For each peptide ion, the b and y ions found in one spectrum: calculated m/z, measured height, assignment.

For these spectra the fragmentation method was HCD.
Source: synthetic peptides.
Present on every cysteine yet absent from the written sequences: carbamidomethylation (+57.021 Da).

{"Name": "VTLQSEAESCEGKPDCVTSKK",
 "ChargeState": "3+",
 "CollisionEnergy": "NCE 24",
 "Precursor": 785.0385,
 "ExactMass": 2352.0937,
 "ms2": [[147.113,3,"y1"],[201.123,29,"b2"],[314.207,3,"b3"],[442.266,10,"b4"],[467.737,4,"y8²⁺"],[560.295,3,"y10²⁺"],[722.387,4,"y6"],[748.348,10,"y13²⁺"],[812.869,7,"y14²⁺"],[848.387,26,"y15²⁺"],[912.909,22,"y16²⁺"],[934.466,11,"y8"],[956.425,100,"y17²⁺"],[1020.454,44,"y18²⁺"],[1076.996,49,"y19²⁺"],[1127.520,12,"y20²⁺"]]}

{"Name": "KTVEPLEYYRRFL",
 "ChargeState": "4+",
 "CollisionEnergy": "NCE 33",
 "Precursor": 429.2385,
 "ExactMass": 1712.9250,
 "ms2": [[132.102,39,"y1"],[229.634,1,"b4²⁺"],[230.150,4,"b2"],[278.160,1,"b5²⁺"],[279.170,2,"y2"],[329.218,27,"b3"],[377.722,2,"y5²⁺"],[419.564,9,"y9³⁺"],[435.271,3,"y3"],[458.261,18,"b4"],[459.253,27,"y6²⁺"],[479.261,8,"b11³⁺"],[523.775,100,"y7²⁺"],[555.314,11,"b5"],[580.317,46,"y8²⁺"],[628.843,50,"y9²⁺"],[668.398,1,"b6"]]}

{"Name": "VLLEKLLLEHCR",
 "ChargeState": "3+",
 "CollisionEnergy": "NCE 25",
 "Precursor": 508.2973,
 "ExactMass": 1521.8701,
 "ms2": [[175.119,1,"y1"],[213.160,21,"b2"],[236.608,3,"y3²⁺"],[301.129,1,"y4²⁺"],[326.244,2,"b3"],[335.150,3,"y2"],[357.671,2,"y5²⁺"],[405.278,1,"b7²⁺"],[414.213,1,"y6²⁺"],[455.286,1,"b4"],[461.820,1,"b8²⁺"],[470.755,2,"y7²⁺"],[472.209,6,"y3"],[526.342,1,"b9²⁺"],[534.803,10,"y8²⁺"],[583.381,1,"b5"],[594.871,1,"b10²⁺"],[599.324,17,"y9²⁺"],[601.251,7,"y4"],[655.866,100,"y10²⁺"],[696.465,1,"b6"],[712.408,22,"y11²⁺"],[714.335,5,"y5"],[809.549,2,"b7"],[827.419,3,"y6"],[922.634,1,"b8"],[940.503,2,"y7"],[1051.676,1,"b9"],[1068.598,1,"y8"]]}

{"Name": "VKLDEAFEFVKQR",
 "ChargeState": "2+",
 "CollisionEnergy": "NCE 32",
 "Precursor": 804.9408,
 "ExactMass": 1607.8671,
 "ms2": [[175.119,28,"y1"],[228.171,35,"b2"],[303.178,11,"y2"],[341.255,16,"b3"],[431.272,22,"y3"],[456.282,15,"b4"],[530.341,12,"y4"],[577.304,14,"y9²⁺"],[585.324,5,"b5"],[634.817,13,"y10²⁺"],[656.361,7,"b6"],[677.409,30,"y5"],[691.359,46,"y11²⁺"],[755.407,60,"y12²⁺"],[803.430,6,"b7"],[806.452,36,"y6"],[953.520,71,"y7"],[1024.557,61,"y8"],[1153.600,50,"y9"],[1268.627,89,"y10"],[1381.711,100,"y11"]]}

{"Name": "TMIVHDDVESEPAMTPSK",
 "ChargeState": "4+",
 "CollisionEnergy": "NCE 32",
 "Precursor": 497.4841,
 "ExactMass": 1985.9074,
 "ms2": [[147.113,49,"y1"],[233.095,100,"b2"],[234.145,23,"y2"],[331.198,61,"y3"],[346.180,24,"b3"],[366.191,63,"y7²⁺"],[406.684,24,"b7²⁺"],[432.245,19,"y4"],[445.248,8,"b4"],[456.218,14,"b8²⁺"],[520.740,15,"b9²⁺"],[563.286,19,"y5"],[582.307,8,"b5"],[634.323,22,"y6"],[697.334,8,"b6"],[731.376,23,"y7"],[812.361,70,"b7"],[877.392,61,"b16²⁺"],[911.429,93,"b8"],[1040.472,56,"b9"],[1127.504,15,"b10"]]}

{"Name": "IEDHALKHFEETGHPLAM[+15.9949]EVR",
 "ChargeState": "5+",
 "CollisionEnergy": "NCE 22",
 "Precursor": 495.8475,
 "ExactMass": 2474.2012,
 "ms2": [[175.119,4,"y1"],[243.134,16,"b2"],[248.114,5,"b4²⁺"],[274.187,26,"y2"],[275.636,2,"y4²⁺"],[283.632,3,"b5²⁺"],[358.161,5,"b3"],[364.526,3,"b9³⁺"],[403.230,11,"y3"],[404.222,3,"b7²⁺"],[407.540,16,"b10³⁺"],[416.223,100,"y7²⁺"],[450.554,4,"b11³⁺"],[472.751,8,"b8²⁺"],[484.237,8,"b12³⁺"],[503.244,3,"b13³⁺"],[511.245,16,"y13³⁺"],[513.263,2,"y9²⁺"],[546.285,3,"b9²⁺"],[548.930,42,"b14³⁺"],[550.265,9,"y4"],[556.931,8,"y14³⁺"],[563.787,7,"y10²⁺"],[581.281,4,"b15³⁺"],[599.630,4,"y15³⁺"],[618.976,4,"b16³⁺"],[621.302,21,"y5"],[628.309,12,"y11²⁺"],[637.324,11,"y16³⁺"],[642.655,20,"b17³⁺"],[661.004,6,"y17³⁺"],[691.667,7,"b18³⁺"],[692.830,6,"y12²⁺"],[734.387,3,"y6"],[734.681,2,"b19³⁺"],[754.362,10,"b13²⁺"],[766.364,10,"y13²⁺"],[831.439,4,"y7"]]}

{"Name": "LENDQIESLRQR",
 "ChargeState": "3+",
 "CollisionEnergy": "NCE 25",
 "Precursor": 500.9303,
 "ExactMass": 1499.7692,
 "ms2": [[175.119,1,"y1"],[243.134,17,"b2"],[330.201,1,"y5²⁺"],[357.177,1,"b3"],[394.722,2,"y6²⁺"],[451.264,3,"y7²⁺"],[472.204,1,"b4"],[515.294,7,"y8²⁺"],[572.807,10,"y9²⁺"],[629.829,100,"y10²⁺"],[694.350,39,"y11²⁺"]]}

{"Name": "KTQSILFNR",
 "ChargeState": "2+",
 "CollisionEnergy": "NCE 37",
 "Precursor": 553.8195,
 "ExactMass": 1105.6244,
 "ms2": [[175.119,24,"y1"],[230.150,8,"b2"],[275.161,1,"y4²⁺"],[289.162,9,"y2"],[358.208,2,"b3"],[436.230,26,"y3"],[445.241,2,"b4"],[549.314,44,"y4"],[558.325,2,"b5"],[662.398,26,"y5"],[671.409,2,"b6"],[749.430,75,"y6"],[818.477,1,"b7"],[877.489,77,"y7"],[932.520,1,"b8"],[978.537,100,"y8"]]}

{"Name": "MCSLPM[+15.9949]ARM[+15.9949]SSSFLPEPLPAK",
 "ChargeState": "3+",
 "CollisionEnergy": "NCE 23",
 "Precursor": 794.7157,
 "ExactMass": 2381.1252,
 "ms2": [[147.113,10,"y1"],[292.078,28,"b2"],[315.203,67,"y3"],[376.221,11,"y7²⁺"],[379.110,13,"b3"],[492.194,9,"b4"],[525.340,34,"y5"],[642.764,7,"b11²⁺"],[710.363,8,"y13²⁺"],[751.435,100,"y7"],[816.356,21,"b14²⁺"],[864.519,17,"y8"],[945.976,79,"y17²⁺"],[1002.518,13,"y18²⁺"],[1046.034,44,"y19²⁺"],[1098.619,14,"y10"],[1126.050,9,"y20²⁺"],[1185.651,8,"y11"]]}

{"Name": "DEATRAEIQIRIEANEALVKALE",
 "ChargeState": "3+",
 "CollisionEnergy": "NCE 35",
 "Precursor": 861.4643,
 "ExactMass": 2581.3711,
 "ms2": [[148.060,10,"y1"],[245.077,7,"b2"],[261.145,8,"y2"],[316.114,2,"b3"],[332.182,1,"y3"],[417.162,1,"b4"],[460.277,22,"y4"],[507.746,2,"b9²⁺"],[559.345,4,"y5"],[573.263,4,"b5"],[642.339,5,"b11²⁺"],[698.881,2,"b12²⁺"],[763.402,12,"b13²⁺"],[773.342,6,"b7"],[798.921,8,"b14²⁺"],[855.942,24,"b15²⁺"],[886.427,3,"b8"],[920.463,48,"b16²⁺"],[955.982,81,"b17²⁺"],[1012.524,100,"b18²⁺"],[1014.485,3,"b9"],[1062.058,65,"b19²⁺"],[1126.106,10,"b20²⁺"],[1127.569,3,"b10"],[1161.624,2,"b21²⁺"]]}

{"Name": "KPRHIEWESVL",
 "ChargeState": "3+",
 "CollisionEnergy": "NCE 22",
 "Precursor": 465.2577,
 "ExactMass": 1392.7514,
 "ms2": [[132.102,50,"y1"],[231.170,3,"y2"],[381.224,1,"b6²⁺"],[474.264,2,"b7²⁺"],[538.785,11,"b8²⁺"],[582.301,65,"b9²⁺"],[631.836,100,"b10²⁺"],[761.442,1,"b6"]]}